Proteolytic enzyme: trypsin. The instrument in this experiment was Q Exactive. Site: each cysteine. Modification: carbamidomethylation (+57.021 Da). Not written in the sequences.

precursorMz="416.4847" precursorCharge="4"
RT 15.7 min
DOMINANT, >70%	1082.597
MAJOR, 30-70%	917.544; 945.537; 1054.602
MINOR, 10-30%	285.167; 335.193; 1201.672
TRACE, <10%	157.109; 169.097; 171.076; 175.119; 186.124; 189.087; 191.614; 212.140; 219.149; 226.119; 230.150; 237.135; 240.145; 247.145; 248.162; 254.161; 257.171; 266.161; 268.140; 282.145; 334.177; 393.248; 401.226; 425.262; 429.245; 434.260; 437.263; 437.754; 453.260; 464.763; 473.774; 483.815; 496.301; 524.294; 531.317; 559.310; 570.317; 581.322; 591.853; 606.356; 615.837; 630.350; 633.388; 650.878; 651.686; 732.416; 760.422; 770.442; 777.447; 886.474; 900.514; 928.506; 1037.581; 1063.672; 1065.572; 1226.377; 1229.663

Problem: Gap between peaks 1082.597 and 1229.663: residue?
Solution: For a gap of 147.066, the match is phenylalanine (F), with residue mass 147.068.

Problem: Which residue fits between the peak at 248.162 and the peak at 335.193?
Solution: A difference of 87.031 is observed; it matches serine (S), residue mass 87.032.

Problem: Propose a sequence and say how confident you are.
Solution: RQPAAPRPAHFVSTK
Reliability: high

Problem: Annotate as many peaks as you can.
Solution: 248.162: y2, 335.193: y3, 434.260: y4, 886.474: y8, 570.317: y10++, 285.167: b2, 191.614: b3++, 453.260: b4, 524.294: b5, 777.447: b7, 437.754: b8++, 945.537: b9, 1082.597: b10, 1229.663: b11, 230.150: y2-H2O, 268.140: b2-NH3, 760.422: b7-NH3, 429.245: b8-NH3++, 928.506: b9-NH3, 464.763: b9-NH3++, 1065.572: b10-NH3, 257.171: a2, 425.262: a4, 496.301: a5, 917.544: a9, 1054.602: a10, 1201.672: a11, 169.097: PA internal, 171.076: ST-H2O internal, 189.087: ST internal, 219.149: FV-CO internal, 226.119: QP internal, 247.145: FV internal, 254.161: PR internal, 334.177: FVS internal, 559.310: PRPAH internal

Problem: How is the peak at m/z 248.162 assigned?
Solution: The peak at m/z 248.162 belongs to y2, i.e. the last 2 residues (TK), charge 1+.

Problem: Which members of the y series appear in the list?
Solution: y2, y3, y4, y8 and y10.

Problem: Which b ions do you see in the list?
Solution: b2, b3, b4, b5, b7, b8, b9, b10 and b11.

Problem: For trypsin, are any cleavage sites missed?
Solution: Yes: after R1 (1 in all).